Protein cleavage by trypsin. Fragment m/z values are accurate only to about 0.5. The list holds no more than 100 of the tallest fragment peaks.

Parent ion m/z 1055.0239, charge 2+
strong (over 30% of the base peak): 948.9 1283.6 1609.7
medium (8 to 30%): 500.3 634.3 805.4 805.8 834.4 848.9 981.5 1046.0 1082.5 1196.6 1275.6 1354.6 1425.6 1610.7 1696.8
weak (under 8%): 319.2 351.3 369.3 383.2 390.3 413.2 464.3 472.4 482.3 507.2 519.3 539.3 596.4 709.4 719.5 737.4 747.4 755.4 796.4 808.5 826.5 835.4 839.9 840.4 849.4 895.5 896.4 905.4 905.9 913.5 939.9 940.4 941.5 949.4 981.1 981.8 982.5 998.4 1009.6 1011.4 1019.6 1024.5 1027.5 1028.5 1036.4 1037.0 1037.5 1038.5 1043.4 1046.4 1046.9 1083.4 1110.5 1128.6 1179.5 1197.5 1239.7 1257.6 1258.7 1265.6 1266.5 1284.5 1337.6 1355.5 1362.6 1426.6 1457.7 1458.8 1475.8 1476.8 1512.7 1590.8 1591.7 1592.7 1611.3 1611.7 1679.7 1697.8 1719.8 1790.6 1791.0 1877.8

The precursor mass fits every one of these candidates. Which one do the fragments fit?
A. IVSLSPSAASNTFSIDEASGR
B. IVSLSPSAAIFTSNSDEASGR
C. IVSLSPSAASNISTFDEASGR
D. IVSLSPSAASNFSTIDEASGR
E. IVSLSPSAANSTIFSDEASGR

The answer is A, IVSLSPSAASNTFSIDEASGR. Number of matched b and y ions: 34 for A, 26 for B, 28 for C, 30 for D and 29 for E.

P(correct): 99%
Peak annotations: y16 = 1609.7; y12 = 1283.6; y19++ = 948.9; y13 = 1354.6; y16++ = 805.4; y8 = 834.4; y16 iso1 = 1610.7; y6 = 634.3; y17 = 1696.8; y17++ = 848.9; p-H2O++ = 1046.0; y9 = 981.5; y11 = 1196.6; y14 = 1425.6; y10 = 1082.5; b5 = 500.3; b13 = 1275.6; y16-H2O = 1591.7; b15 = 1475.8; b9-H2O = 808.5; y12 iso1 = 1284.5; y13 iso1 = 1355.5; b15-H2O = 1457.7; b5-H2O = 482.3; y17 iso1 = 1697.8; b13-H2O = 1257.6; y18++ = 905.4; y5 = 519.3; b9 = 826.5; b8-H2O = 737.4; b8 = 755.4; b11 = 1027.5; y8 iso1 = 835.4; y7 = 747.4; b10-H2O = 895.5; b16 = 1590.8; y15 = 1512.7; y4 = 390.3; b17 = 1719.8; y14 iso1 = 1426.6; y12-H2O = 1265.6; b10 = 913.5; b12 = 1128.6; b11 iso1 = 1028.5; y11-NH3 = 1179.5; b14 = 1362.6; y11 iso1 = 1197.5; b10-H2O iso1 = 896.4; y10 iso1 = 1083.4; y3 = 319.2; b15 iso1 = 1476.8